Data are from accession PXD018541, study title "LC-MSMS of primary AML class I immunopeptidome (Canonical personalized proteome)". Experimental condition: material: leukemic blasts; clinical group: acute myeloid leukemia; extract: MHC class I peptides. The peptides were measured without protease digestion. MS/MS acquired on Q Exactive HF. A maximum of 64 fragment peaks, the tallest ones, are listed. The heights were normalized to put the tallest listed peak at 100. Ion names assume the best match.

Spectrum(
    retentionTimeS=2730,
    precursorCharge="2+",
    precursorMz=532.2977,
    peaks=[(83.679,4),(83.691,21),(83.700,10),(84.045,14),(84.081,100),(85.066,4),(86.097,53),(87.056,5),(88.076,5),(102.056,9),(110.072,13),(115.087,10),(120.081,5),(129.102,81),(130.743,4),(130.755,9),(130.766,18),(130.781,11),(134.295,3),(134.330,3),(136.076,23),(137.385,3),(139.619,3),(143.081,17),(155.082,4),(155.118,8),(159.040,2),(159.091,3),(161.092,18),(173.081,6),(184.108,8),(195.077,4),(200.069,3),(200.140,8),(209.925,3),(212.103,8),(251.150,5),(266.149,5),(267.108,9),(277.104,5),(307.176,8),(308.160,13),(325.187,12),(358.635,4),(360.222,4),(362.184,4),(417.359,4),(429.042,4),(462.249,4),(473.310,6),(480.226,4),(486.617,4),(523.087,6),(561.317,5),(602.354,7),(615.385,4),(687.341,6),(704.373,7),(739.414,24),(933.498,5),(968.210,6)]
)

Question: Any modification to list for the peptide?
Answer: The answer is no.

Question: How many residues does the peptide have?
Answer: 10 residues long.

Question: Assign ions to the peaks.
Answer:
mz,ion
161.092,y2+ +AA
360.222,y4+ +KA
473.310,y5+ +L
602.354,y6+ +E
739.414,y7+ +H
212.103,b2+ +NP
325.187,b3+ +L
462.249,b4+ +H
704.373,b6+ +EL
143.081,y2-H2O+
195.077,b2-NH3+
307.176,b3-H2O+
308.160,b3-NH3+
687.341,b6-NH3+
87.056,a1+
184.108,a2+
84.045,imm. E-H2O
84.081,imm. K-NH3
86.097,imm. L/I
102.056,imm. E
110.072,imm. H

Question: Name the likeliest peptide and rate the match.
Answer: NPLHELKAAA (very high, 99%)